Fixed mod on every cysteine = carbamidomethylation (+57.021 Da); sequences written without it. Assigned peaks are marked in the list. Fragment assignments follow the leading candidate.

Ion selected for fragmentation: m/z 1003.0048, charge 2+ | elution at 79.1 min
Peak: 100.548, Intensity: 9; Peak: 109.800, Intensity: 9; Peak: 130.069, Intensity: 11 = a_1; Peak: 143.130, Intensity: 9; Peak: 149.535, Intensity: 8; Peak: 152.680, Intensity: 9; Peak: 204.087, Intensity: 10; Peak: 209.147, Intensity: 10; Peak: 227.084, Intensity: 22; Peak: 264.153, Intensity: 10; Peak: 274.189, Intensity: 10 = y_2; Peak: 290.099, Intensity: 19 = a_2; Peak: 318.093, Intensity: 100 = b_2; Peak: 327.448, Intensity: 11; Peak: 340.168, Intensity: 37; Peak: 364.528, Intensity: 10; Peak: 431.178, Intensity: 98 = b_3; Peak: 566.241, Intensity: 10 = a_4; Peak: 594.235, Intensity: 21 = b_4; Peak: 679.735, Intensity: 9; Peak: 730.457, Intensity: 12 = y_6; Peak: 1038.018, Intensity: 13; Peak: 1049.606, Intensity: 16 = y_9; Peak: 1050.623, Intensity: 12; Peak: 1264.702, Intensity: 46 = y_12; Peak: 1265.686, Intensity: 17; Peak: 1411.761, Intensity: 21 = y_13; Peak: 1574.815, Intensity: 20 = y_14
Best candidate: (+26)-MCLYFGSAFATPFLVVR
How sure: 40%
Observed mass: 2003.995 Da

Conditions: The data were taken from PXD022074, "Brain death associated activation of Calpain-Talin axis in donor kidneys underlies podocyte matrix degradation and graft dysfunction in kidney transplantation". The sample material stems from Homo sapiens. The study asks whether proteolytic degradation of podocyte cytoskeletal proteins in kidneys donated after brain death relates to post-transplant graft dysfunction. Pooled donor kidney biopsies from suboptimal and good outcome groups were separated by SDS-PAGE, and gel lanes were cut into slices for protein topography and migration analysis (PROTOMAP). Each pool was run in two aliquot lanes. Recorded for this sample: run type: fraction series; material: kidney cortex biopsy, pooled; fraction: gel slice 24. Enzymatic digestion was performed using trypsin. Spectra were acquired on Q Exactive HF.